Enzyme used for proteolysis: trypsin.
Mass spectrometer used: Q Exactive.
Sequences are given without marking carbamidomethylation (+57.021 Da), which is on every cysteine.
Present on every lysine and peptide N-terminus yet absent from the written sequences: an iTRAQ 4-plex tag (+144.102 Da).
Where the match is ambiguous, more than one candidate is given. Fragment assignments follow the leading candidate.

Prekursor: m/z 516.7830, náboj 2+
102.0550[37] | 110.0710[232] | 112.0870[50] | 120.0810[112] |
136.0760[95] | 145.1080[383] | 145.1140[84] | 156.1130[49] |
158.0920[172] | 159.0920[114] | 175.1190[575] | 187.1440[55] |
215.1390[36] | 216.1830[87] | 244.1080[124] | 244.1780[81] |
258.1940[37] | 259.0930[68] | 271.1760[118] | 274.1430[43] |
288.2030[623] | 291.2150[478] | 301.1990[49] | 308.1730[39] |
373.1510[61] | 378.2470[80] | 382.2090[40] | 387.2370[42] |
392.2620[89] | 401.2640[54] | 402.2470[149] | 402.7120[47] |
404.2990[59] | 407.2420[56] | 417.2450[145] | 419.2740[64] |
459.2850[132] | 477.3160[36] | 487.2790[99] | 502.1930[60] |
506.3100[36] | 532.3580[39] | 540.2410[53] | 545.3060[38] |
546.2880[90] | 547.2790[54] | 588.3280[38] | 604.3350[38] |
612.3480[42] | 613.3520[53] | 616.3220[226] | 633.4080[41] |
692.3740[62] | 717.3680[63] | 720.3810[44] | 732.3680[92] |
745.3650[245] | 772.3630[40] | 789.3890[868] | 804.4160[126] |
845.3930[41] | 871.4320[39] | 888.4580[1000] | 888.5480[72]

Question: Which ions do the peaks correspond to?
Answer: 175.1190 y1 | 288.2030 y2 | 417.2450 y3 | 546.2880 y4 | 732.3680 y5 | 789.3890 y6 | 244.1780 b1 | 301.1990 b2 | 487.2790 b3 | 616.3220 b4 | 745.3650 b5 | 158.0920 y1-17 | 271.1760 y2-17 | 772.3630 y6-17 | 216.1830 a1 | 459.2850 a3 | 588.3280 a4 | 717.3680 a5 | 244.1080 int. GW | 259.0930 int. EE | 373.1510 int. GWE | 502.1930 int. GWEE | 102.0550 immonium E | 112.0870 immonium R-17 | 159.0920 immonium W | 145.1080 whole tag

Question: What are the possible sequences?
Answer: VGWEELR
Conf.: 0.99

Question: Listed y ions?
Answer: y1, y2, y3, y4, y5 and y6.

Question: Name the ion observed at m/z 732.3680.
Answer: Assignment for m/z 732.3680: y5, i.e. the last 5 residues (WEELR), charge 1+.